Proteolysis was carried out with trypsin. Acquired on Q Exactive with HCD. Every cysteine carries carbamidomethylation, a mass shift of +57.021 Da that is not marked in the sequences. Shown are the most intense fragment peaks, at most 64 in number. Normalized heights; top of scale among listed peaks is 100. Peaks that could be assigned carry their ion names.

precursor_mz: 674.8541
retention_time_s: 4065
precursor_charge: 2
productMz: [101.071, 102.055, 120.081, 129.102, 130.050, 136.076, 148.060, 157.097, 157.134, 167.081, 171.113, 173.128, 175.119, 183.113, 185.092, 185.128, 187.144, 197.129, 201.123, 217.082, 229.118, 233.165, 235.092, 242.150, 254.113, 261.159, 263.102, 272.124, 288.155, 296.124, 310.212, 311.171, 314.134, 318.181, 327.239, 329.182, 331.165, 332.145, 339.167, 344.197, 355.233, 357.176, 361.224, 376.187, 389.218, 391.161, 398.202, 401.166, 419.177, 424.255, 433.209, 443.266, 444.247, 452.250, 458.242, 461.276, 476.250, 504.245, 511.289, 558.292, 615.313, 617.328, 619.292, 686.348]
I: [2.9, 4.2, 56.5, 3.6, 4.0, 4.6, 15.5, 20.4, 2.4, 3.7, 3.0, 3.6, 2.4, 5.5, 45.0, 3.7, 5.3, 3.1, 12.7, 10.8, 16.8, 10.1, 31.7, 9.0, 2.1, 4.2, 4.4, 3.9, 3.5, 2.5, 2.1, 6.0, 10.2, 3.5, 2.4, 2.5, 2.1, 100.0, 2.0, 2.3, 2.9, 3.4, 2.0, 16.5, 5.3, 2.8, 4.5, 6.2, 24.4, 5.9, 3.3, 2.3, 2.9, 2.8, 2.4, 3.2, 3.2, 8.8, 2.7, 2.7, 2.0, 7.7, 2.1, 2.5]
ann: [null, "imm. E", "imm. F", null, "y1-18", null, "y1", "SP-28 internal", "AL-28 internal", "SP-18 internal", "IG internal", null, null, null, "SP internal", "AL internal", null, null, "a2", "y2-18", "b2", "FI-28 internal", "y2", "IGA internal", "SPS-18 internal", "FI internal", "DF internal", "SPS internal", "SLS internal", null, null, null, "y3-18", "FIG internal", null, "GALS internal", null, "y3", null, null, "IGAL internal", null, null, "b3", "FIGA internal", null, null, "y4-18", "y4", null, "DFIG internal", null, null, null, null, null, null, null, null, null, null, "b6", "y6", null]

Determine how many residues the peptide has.
13 residues in total.

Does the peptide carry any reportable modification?
None to report.

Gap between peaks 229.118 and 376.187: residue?
The observed gap, 147.069, agrees with the residue mass of phenylalanine (F), 147.068.

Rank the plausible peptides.
LDFIGALSLSPSE 0.99

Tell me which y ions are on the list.
y1, y2, y3, y4 and y6.

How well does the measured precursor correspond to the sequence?
Calculated m/z: 674.8534; error: +1.1 ppm.

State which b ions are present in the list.
b2, b3 and b6.

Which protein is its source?
DUF1993 domain-containing protein (VSAL_I1217, B6EJN7), residues 162 to 174.